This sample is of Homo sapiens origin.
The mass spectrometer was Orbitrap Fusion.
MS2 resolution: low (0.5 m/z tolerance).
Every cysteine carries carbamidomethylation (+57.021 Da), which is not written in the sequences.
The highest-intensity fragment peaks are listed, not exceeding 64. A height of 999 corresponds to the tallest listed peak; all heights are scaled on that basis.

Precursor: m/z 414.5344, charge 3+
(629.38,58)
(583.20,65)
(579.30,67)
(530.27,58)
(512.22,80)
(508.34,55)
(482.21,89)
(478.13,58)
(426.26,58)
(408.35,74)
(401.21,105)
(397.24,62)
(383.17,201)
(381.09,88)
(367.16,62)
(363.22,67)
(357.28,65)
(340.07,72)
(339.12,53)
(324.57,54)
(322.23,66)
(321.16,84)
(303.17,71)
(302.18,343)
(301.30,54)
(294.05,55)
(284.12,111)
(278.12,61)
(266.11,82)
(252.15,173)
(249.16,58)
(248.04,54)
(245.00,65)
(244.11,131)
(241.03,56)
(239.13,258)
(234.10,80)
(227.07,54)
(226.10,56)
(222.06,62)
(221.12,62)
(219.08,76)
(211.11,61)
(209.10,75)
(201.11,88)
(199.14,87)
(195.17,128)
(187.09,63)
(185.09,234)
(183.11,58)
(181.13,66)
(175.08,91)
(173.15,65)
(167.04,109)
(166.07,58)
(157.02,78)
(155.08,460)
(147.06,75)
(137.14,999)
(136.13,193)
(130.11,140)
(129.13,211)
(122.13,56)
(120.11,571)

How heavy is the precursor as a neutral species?
Evaluating 3 × (m/z − 1.00728) gives 1240.581 Da.

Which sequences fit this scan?
TTHQDEEVFK(+8.01) (confidence 0.98)

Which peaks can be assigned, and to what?
120.11  Imm-F
137.14  y1-H2O
155.08  y1
175.08  a2
185.09  b2-H2O
201.11  y3++
284.12  y2-H2O
302.18  y2
321.16  y5-H2O++
340.07  b3
381.09  y9+++
383.17  y3-H2O
401.21  y3
530.27  y4
583.20  b5

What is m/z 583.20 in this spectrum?
Ion b5 is the peak at m/z 583.20: the first 5 residues (TTHQD), charge 1+.